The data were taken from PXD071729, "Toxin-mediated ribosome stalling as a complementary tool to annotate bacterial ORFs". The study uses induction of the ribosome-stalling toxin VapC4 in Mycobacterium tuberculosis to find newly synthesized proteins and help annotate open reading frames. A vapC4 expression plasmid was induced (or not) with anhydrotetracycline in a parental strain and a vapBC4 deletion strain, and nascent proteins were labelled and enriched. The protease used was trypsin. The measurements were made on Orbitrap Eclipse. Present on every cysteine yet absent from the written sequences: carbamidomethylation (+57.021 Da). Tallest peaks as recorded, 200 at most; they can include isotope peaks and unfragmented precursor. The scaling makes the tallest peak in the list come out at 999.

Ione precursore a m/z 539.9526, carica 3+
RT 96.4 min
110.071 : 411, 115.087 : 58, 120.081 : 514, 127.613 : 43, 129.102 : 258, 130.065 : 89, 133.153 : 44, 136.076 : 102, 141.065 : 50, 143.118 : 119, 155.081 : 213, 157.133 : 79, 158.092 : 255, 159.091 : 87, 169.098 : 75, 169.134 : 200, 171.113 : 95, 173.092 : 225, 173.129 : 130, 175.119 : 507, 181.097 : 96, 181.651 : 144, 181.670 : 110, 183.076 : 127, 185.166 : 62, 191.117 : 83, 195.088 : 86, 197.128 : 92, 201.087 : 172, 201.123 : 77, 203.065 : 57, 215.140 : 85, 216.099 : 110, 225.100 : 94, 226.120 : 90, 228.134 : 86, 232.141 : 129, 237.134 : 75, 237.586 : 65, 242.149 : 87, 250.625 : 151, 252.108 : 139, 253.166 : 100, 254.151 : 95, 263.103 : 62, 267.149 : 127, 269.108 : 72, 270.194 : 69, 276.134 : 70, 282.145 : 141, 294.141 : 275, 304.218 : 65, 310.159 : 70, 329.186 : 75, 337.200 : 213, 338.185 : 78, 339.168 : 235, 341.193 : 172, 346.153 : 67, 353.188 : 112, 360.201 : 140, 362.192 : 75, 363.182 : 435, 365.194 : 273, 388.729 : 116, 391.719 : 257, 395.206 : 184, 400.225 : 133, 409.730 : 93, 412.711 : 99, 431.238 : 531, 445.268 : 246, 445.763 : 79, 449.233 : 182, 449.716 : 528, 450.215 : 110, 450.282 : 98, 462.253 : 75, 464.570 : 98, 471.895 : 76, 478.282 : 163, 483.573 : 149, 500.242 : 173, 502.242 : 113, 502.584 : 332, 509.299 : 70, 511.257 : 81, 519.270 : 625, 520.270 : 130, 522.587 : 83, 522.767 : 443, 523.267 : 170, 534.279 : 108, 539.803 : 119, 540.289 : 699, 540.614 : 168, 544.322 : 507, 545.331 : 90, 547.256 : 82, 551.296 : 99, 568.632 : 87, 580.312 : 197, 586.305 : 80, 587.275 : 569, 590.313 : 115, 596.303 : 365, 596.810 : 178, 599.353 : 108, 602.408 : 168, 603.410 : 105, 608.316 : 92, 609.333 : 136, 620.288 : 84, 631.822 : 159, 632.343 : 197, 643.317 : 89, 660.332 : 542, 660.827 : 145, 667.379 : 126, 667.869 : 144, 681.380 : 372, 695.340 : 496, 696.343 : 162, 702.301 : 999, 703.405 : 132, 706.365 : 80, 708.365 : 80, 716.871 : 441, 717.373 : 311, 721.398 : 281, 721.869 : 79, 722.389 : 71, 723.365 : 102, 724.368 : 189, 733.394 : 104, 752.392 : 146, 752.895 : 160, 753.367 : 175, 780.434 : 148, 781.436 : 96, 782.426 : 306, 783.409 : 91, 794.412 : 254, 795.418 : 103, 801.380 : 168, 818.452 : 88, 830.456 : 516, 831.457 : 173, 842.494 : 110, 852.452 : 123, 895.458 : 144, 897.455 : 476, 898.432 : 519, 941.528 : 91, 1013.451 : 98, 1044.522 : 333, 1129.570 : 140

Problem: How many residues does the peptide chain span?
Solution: Peptide length = 14 residues.

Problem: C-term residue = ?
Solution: R (arginine).

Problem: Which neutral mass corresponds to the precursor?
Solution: From (m/z − 1.00728) × 3 we get 1616.836 Da.

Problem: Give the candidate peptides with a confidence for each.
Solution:
* TNLAM(ox)LQPTIPGW(kyn)R (0.90)

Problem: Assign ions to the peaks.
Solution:
| m/z | ion |
|---|---|
| 158.092 | y1-17 |
| 159.091 | W immonium |
| 175.119 | y1 |
| 216.099 | b2 |
| 329.186 | b3 |
| 365.194 | y2 |
| 400.225 | b4 |
| 502.242 | y4-17 |
| 519.270 | y4 |
| 520.270 | y4 isotope |
| 534.279 | prec-17^3+ |
| 547.256 | b5 |
| 632.343 | a6 |
| 643.317 | b6-17 |
| 660.332 | b6 |
| 733.394 | y6 |
| 830.456 | y7 |
| 831.457 | y7 isotope |

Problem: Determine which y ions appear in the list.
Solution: y1, y2, y4, y6 and y7.